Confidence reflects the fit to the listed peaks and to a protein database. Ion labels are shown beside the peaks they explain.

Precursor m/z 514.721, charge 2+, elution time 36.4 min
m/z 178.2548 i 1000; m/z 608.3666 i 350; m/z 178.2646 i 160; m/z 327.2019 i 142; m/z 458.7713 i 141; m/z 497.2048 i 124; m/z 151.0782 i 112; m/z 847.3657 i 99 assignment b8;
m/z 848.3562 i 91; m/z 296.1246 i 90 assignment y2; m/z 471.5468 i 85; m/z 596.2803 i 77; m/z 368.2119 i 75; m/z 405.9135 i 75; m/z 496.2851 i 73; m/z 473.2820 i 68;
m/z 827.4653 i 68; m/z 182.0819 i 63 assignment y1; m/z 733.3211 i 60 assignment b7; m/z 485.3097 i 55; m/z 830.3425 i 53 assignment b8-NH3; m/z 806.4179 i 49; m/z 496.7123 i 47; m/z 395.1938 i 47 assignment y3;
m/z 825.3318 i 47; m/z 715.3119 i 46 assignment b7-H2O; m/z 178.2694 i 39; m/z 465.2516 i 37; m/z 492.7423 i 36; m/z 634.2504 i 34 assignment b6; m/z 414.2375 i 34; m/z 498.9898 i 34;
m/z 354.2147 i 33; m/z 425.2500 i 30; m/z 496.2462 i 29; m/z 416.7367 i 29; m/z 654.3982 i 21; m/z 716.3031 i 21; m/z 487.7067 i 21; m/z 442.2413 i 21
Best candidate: EAANTM(+15.99)VNY
Probability: 0.90
Not ruled out: none found
Chemical formula: C42H65N11O17S | Bonds covered: 3 of 8 | From protein: Polypyrimidine tract-binding protein 1 (PTBP1, P26599) | Species: Homo sapiens | Precursor neutral mass: 1027.427 Da

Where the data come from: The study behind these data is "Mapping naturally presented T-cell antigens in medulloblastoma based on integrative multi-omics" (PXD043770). The biological material was derived from Homo sapiens. Sample details: material: brain tumor tissue; clinical group: medulloblastoma; extract: HLA class I immunoprecipitation (W6/32). Sample preparation did not include digestion with a protease. Precursors were fragmented using CID; instrument: Orbitrap Fusion Lumos.